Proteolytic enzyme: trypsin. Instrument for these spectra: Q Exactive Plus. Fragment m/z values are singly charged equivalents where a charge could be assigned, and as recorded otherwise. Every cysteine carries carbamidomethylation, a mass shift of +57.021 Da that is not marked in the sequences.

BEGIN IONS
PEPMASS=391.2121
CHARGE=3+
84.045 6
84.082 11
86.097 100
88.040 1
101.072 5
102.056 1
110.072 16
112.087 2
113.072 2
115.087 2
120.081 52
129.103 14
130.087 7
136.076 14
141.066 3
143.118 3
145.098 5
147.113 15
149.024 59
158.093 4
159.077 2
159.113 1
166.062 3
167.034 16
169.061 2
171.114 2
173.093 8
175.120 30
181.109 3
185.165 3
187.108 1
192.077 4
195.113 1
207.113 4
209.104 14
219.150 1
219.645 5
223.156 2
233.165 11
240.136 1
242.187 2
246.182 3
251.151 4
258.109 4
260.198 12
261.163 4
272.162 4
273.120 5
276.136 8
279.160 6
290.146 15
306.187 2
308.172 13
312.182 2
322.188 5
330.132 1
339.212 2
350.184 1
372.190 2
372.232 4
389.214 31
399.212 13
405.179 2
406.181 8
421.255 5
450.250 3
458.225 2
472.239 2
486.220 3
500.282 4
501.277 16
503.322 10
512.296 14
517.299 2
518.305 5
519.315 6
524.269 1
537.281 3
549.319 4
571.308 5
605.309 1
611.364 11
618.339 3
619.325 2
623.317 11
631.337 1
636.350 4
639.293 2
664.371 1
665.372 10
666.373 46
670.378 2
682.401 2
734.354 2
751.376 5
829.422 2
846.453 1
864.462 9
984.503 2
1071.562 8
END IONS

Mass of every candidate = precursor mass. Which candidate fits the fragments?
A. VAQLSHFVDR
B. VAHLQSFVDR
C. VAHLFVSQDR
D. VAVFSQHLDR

Answer: B
b and y ions with a match: 6 for A, 12 for B, 7 for C and 3 for D.

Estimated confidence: 0.99
Identified fragments: 175.120 [y1]; 290.146 [y2]; 389.214 [y3]; 195.113 [y3++]; 623.317 [y5]; 751.376 [y6]; 864.462 [y7]; 171.114 [b2]; 308.172 [b3]; 421.255 [b4]; 549.319 [b5]; 636.350 [b6]; 158.093 [y1-NH3]; 273.120 [y2-NH3]; 372.190 [y3-NH3]; 605.309 [y5-H2O]; 734.354 [y6-NH3]; 846.453 [y7-H2O]; 984.503 [y8-NH3]; 618.339 [b6-H2O]; 619.325 [b6-NH3]; 143.118 [a2]; 181.109 [int. AH-CO]; 209.104 [int. AH]; 223.156 [int. HL-CO]; 251.151 [int. HL]; 322.188 [int. AHL]; 450.250 [int. AHLQ]; 84.045 [immonium Q-NH3]; 86.097 [immonium L/I]; 88.040 [immonium D]; 101.072 [immonium Q]; 110.072 [immonium H]; 112.087 [immonium R-NH3]; 120.081 [immonium F]